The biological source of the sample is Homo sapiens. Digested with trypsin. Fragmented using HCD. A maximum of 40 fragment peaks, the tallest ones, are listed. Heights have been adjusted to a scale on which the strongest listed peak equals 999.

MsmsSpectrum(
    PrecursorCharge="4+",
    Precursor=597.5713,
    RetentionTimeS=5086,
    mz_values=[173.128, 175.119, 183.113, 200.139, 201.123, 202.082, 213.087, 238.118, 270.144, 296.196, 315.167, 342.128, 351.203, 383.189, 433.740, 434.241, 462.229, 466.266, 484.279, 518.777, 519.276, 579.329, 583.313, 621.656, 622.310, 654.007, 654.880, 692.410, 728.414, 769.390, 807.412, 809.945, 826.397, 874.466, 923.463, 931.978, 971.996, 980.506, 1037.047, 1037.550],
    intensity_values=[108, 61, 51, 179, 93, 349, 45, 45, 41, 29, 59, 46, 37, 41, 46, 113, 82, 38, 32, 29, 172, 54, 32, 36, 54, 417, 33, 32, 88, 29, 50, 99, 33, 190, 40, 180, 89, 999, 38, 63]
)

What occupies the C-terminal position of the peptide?
The residue is arginine (R).

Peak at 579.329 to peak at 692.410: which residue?
The residue mass of leucine or isoleucine (L/I) is 113.084, which matches the gap of 113.081.

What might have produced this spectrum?
  ISNIPDEYFKRFNALQYLR - confident

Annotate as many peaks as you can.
{"y1": 175.119, "y4": 579.329, "y5": 692.410, "y10++": 654.880, "y11++": 728.414, "y12++": 809.945, "y13++": 874.466, "y13+++": 583.313, "y14++": 931.978, "y14+++": 621.656, "y15++": 980.506, "y15+++": 654.007, "y16++": 1037.047, "b2": 201.123, "b3": 315.167, "y3-NH3": 434.241, "y14-NH3++": 923.463, "y15-NH3++": 971.996, "b2-H2O": 183.113, "a2": 173.128, "internal SN": 202.082, "internal PD": 213.087, "internal PDE": 342.128, "y16++ M+1": 1037.550}

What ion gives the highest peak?
Identity of m/z 980.506: y15++ - the last 15 residues (PDEYFKRFNALQYLR), charge 2+.

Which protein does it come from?
Lumican (LUM, P51884), residues 217 to 235.